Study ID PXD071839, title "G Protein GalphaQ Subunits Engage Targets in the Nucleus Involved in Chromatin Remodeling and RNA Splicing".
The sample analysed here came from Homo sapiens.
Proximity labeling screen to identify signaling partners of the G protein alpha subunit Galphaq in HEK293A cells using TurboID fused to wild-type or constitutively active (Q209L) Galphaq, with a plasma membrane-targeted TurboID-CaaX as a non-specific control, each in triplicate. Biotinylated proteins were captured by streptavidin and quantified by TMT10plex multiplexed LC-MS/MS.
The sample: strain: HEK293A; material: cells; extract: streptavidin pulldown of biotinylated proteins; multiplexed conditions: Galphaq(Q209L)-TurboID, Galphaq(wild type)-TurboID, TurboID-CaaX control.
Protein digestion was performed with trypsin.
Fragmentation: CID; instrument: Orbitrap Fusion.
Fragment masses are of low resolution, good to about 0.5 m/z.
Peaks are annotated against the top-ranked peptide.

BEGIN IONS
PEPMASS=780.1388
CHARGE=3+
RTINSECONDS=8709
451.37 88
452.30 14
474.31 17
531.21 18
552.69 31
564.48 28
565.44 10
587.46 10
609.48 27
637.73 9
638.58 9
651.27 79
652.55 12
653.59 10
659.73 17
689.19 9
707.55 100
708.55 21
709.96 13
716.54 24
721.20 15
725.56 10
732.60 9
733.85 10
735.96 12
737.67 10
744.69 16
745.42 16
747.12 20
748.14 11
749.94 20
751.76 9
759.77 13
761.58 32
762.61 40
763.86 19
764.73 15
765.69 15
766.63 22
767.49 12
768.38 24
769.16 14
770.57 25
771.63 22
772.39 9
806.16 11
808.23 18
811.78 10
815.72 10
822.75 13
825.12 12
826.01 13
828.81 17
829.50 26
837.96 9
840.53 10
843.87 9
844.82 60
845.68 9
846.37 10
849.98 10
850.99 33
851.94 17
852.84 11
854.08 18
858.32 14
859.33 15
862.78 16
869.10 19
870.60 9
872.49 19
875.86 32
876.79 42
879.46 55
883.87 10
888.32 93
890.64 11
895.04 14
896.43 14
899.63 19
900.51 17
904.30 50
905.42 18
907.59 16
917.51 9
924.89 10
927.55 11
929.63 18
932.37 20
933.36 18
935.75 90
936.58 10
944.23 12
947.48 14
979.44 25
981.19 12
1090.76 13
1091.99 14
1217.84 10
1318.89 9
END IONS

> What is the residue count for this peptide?
15 amino acid residues.

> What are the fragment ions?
{"b10-H2O(2+)": 707.55, "b13(2+)": 888.32, "b14-H2O(2+)": 935.75, "y1": 451.37, "y3": 651.27, "b12(2+)": 844.82, "y2": 564.48, "b10(2+)": 716.54, "y12(2+)": 869.10, "y5": 907.59, "y1 isotope": 452.30, "b8": 1217.84, "y2 isotope": 565.44, "b9": 1318.89}

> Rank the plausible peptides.
[+304.2071]-SPLFNQILTLQQSIK[+304.2071]
Confidence in the match: 0.99

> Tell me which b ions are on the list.
b8, b9, b10, b12 and b13.

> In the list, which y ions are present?
y1, y2, y3, y5 and y12.